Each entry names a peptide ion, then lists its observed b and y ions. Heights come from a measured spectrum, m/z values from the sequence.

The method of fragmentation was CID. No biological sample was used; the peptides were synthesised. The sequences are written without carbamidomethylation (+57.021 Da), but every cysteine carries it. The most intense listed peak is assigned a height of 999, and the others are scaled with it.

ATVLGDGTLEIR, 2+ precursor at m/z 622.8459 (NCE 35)
173.092 1 b2+
175.119 4 y1+
272.160 101 b3+
288.203 108 y2+
385.245 220 b4+
402.217 1 y7++
417.246 144 y3+
430.727 3 y8++
442.266 52 b5+
487.269 110 y9++
530.330 117 y4+
536.803 360 y10++
557.293 97 b6+
587.327 20 y11++
614.314 64 b7+
631.377 64 y5+
688.399 227 y6+
715.362 48 b8+
803.426 253 y7+
828.446 61 b9+
860.447 999 y8+
957.489 91 b10+
973.531 387 y9+
1070.573 58 b11+
1072.600 53 y10+
1173.647 1 y11+

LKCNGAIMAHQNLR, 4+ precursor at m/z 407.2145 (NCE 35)
175.119 25 y1+
223.126 1 y5+++
242.186 24 b2+
258.634 7 b4++
265.656 19 y4++
287.144 10 b5++
288.203 12 y2+
290.485 76 y7+++
322.663 89 b6++
328.180 308 y8+++
334.185 122 y5++
366.185 41 b10+++
369.704 283 y6++
370.866 130 y10+++
379.205 76 b7++
402.217 20 b3+
402.246 20 y3+
408.871 1 b11+++
408.880 1 y11+++
435.224 999 y7++
444.725 12 b8++
462.224 102 y12+++
480.244 15 b9++
491.766 906 y8++
504.922 398 y13+++
516.260 35 b4+
527.285 151 y9++
530.305 67 y4+
548.773 10 b10++
555.795 56 y10++
573.281 20 b5+
644.318 120 b6+
667.363 21 y5+
669.824 5 b12++
692.832 8 y12++
726.366 1 b13++
738.401 23 y6+
757.403 11 b7+
869.441 1 y7+
888.443 1 b8+

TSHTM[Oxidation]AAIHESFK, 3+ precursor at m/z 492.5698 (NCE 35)
147.113 24 y1+
189.087 67 b2+
214.100 7 b4++
255.632 6 y4++
287.618 10 b5++
294.181 22 y2+
323.137 29 b6++
324.161 290 y5++
326.146 198 b3+
358.655 125 b7++
380.703 88 y6++
381.213 191 y3+
415.197 106 b8++
416.222 59 y7++
427.194 56 b4+
451.740 159 y8++
483.727 834 b9++
510.256 239 y4+
525.258 121 y9++
548.248 168 b10++
574.229 43 b5+
575.782 999 y10++
591.764 184 b11++
644.311 962 y11++
645.266 128 b6+
647.315 574 y5+
665.298 150 b12++
716.303 205 b7+
760.399 265 y6+
829.387 123 b8+
831.436 52 y7+
902.473 55 y8+
966.446 9 b9+
1049.508 15 y9+
1150.556 2 y10+

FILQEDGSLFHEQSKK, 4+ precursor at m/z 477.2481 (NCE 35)
147.113 4 y1+
164.104 1 y4+++
207.118 2 y5+++
261.160 300 b2+
275.208 3 y2+
310.174 5 y5++
339.522 66 y8+++
362.240 17 y3+
368.533 49 y9+++
374.244 221 b3+
378.704 23 y6++
387.540 122 y10+++
452.238 266 y7++
468.897 999 y12+++
490.298 6 y4+
502.302 187 b4+
508.780 247 y8++
552.296 101 y9++
580.807 459 y10++
587.293 36 b15+++
619.341 4 y5+
631.345 73 b5+
638.320 392 y11++
644.322 5 b11++
702.841 124 y12++
746.372 23 b6+
756.400 6 y6+
766.871 4 y13++
803.393 11 b7+
816.389 3 b14++
823.413 2 y14++
879.955 1 y15++
890.425 21 b8+
903.468 1 y7+
1003.509 1 b9+
1016.552 1 y8+
1150.578 1 b10+

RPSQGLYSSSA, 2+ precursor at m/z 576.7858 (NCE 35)
177.087 98 y2+
254.161 159 b2+
264.119 124 y3+
320.182 40 b6++
341.193 14 b3+
351.151 48 y4+
445.230 91 b8++
469.252 103 b4+
488.746 308 b9++
514.214 370 y5+
526.273 26 b5+
532.262 999 b10++
627.298 16 y6+
639.357 251 b6+
684.320 29 y7+
802.421 350 b7+
812.378 8 y8+
889.453 251 b8+
899.411 138 y9+
976.485 321 b9+
1063.517 5 b10+

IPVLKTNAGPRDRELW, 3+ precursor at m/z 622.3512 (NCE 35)
205.097 36 y1+
211.144 28 b2+
276.199 11 b5++
302.166 15 y4++
310.213 65 b3+
318.181 13 y2+
419.263 15 b8++
423.297 36 b4+
447.224 12 y3+
486.257 20 y7++
496.300 14 b10++
550.286 73 y9++
551.392 61 b5+
574.351 88 b11++
603.325 120 y4+
607.307 121 y10++
631.864 20 b12++
652.439 31 b6+
657.831 369 y11++
718.352 32 y5+
721.879 308 y12++
766.482 44 b7+
774.436 36 b14++
778.421 999 y13++
827.955 825 y14++
830.978 109 b15++
837.519 32 b8+
874.453 34 y6+
876.481 303 y15++
894.541 11 b9+
971.506 6 y7+
991.594 3 b10+
1028.527 6 y8+
1099.564 3 y9+
1147.695 8 b11+

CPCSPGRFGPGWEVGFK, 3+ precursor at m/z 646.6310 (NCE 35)
258.091 90 b2+
290.160 2 y5++
294.181 26 y2+
351.203 60 y3+
383.200 28 y6++
408.168 38 b7++
418.121 151 b3+
450.271 190 y4+
460.237 142 y8++
488.748 41 y9++
505.153 106 b4+
510.213 52 b9++
562.282 67 y10++
579.314 105 y5+
587.250 52 b11++
602.206 71 b5+
659.228 27 b6+
668.844 72 y12++
680.290 31 b12++
717.370 824 y13++
744.811 172 b13++
760.886 908 y14++
765.393 53 y6+
794.345 42 b14++
815.329 41 b7+
822.414 151 y7+
822.856 151 b15++
840.901 999 y15++
889.428 221 y16++
896.390 100 b16++
919.467 87 y8+
962.397 13 b8+
976.489 36 y9+
1019.419 29 b9+
1116.471 4 b10+
1123.557 46 y10+
1173.493 2 b11+
1336.680 3 y12+
1359.572 5 b12+
1433.732 2 y13+
1520.765 2 y14+

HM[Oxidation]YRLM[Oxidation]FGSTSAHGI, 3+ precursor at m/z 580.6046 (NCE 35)
189.123 28 y2+
199.113 5 y4++
285.102 85 b2+
293.153 5 y6++
302.637 14 b4++
326.182 193 y3+
359.179 9 b5++
365.180 6 y8++
397.219 31 y4+
432.696 88 b6++
438.714 22 y9++
448.165 28 b3+
484.251 41 y5+
506.231 124 b7++
512.232 81 y10++
568.774 138 y11++
585.299 19 y6+
604.266 16 b4+
628.781 93 b10++
646.824 49 y12++
672.297 305 b11++
672.331 305 y7+
707.816 736 b12++
717.350 14 b5+
728.356 892 y13++
729.353 177 y8+
776.345 100 b13++
801.874 999 y14++
804.856 25 b14++
864.385 18 b6+
876.421 56 y9+
1011.454 7 b7+
1023.456 7 y10+
1068.475 6 b8+
1136.541 6 y11+
1155.507 2 b9+
1256.555 1 b10+
1343.587 1 b11+
1414.624 4 b12+

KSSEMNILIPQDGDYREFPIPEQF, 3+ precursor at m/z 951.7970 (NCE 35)
294.145 10 y2+
303.166 1 b3+
339.150 1 b6++
395.692 1 b7++
423.187 2 y3+
432.209 1 b4+
452.234 1 b8++
508.776 2 b9++
520.240 229 y4+
563.249 1 b5+
581.798 1 y9++
621.332 1 b11++
633.324 3 y5+
663.330 1 y10++
677.292 1 b6+
678.845 1 b12++
730.377 68 y6+
749.354 1 y12++
764.869 1 b14++
790.376 7 b7+
806.868 4 y13++
846.401 3 b15++
877.445 10 y7+
903.460 20 b8+
919.423 329 y15++
924.451 11 b16++
975.965 26 y16++
988.973 16 b17++
1006.488 3 y8+
1016.544 153 b9+
1032.507 5 y17++
1062.507 210 b18++
1111.033 9 b19++
1146.071 1 y19++
1162.589 4 y9+
1167.575 999 b20++
1211.591 1 y20++
1216.102 7 b21++
1241.656 1 b11+
1280.623 61 b22++
1319.628 5 y22++
1325.652 3 y10+
1344.652 7 b23++
1356.683 8 b12+
1363.144 1 y23++
1440.679 1 y11+
1497.701 2 y12+
1528.731 2 b14+
1612.728 1 y13+
1691.795 1 b15+
1740.786 1 y14+
1837.839 2 y15+

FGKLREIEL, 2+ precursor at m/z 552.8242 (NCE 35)
205.097 23 b2+
261.145 27 y2+
301.692 4 b5++
330.190 1 y5++
333.192 28 b3+
366.214 31 b6++
374.229 11 y3+
422.756 201 b7++
446.276 69 b4+
450.779 267 y7++
479.290 147 y8++
487.277 999 b8++
503.271 6 y4+
602.377 42 b5+
659.372 150 y5+
731.420 75 b6+
772.456 241 y6+
844.504 290 b7+
900.551 28 y7+
957.573 28 y8+
973.547 82 b8+

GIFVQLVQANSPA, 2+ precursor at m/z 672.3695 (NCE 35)
187.108 1 y2+
274.140 112 y3+
318.181 67 b3+
388.183 30 y4+
417.250 99 b4+
459.220 133 y5+
545.308 144 b5+
587.278 913 y6+
658.392 256 b6+
686.347 224 y7+
757.461 999 b7+
799.431 161 y8+
885.519 262 b8+
927.489 188 y9+
956.556 78 b9+
1026.558 32 y10+
1070.599 235 b10+
1157.631 213 b11+
1173.626 3 y11+

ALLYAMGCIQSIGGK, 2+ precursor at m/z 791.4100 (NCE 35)
261.156 210 y3+
298.213 175 b3+
374.240 108 y4+
460.237 11 y9++
461.272 448 y5+
461.276 448 b4+
532.313 216 b5+
561.276 26 y11++
589.330 205 y6+
642.807 322 y12++
663.353 485 b6+
699.349 301 y13++
702.414 209 y7+
720.375 144 b7+
755.891 61 y14++
862.445 282 y8+
880.406 111 b8+
919.467 999 y9+
993.490 207 b9+
1050.507 693 y10+
1121.544 826 y11+
1121.548 826 b10+
1208.580 196 b11+
1284.608 190 y12+
1321.664 517 b12+
1378.686 127 b13+
1397.692 24 y13+
1435.707 41 b14+